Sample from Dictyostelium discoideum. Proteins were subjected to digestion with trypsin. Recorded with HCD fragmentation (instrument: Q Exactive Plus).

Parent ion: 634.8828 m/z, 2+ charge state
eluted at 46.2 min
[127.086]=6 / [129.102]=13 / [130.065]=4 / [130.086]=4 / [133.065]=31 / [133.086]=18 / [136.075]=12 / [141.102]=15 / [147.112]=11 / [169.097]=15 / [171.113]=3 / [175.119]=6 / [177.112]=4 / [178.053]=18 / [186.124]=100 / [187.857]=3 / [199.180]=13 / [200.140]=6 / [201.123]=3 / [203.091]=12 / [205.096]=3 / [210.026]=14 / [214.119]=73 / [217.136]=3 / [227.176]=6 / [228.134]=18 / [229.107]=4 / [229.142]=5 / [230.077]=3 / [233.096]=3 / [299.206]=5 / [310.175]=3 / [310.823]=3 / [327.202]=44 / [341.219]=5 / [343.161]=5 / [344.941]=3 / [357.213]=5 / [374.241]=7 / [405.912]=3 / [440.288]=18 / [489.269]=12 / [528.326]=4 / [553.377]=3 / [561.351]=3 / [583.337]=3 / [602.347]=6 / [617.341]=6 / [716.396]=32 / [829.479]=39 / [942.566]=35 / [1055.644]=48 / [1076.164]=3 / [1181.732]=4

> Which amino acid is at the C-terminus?
Lysine, symbol K.

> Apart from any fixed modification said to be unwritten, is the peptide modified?
No modifications to list.

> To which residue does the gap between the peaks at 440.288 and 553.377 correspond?
Delta = 113.089; match: leucine or isoleucine (L/I) (residue mass 113.084).

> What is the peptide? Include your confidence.
NVLLINLDNLK
Est. probability: 0.99

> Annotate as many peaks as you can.
y_1+ +K = 147.112, y_3+ +NL = 374.241, y_4+ +D = 489.269, y_5+ +L = 602.347, y_6+ +N = 716.396, y_7+ +I = 829.479, y_8+ +L = 942.566, y_9+ +L = 1055.644, y_9++ = 528.326, b_2+ +NV = 214.119, b_3+ +L = 327.202, b_4+ +L = 440.288, b_5+ +I = 553.377, y_1-H2O+ = 129.102, y_1-NH3+ = 130.086, y_3-NH3+ = 357.213, b_3-NH3+ = 310.175, a_2+ = 186.124, a_3+ = 299.206, internal LL-CO = 199.180, internal IN-CO = 200.140, internal LL = 227.176, internal IN = 228.134, internal DN = 230.077, internal LIN = 341.219, internal NLD = 343.161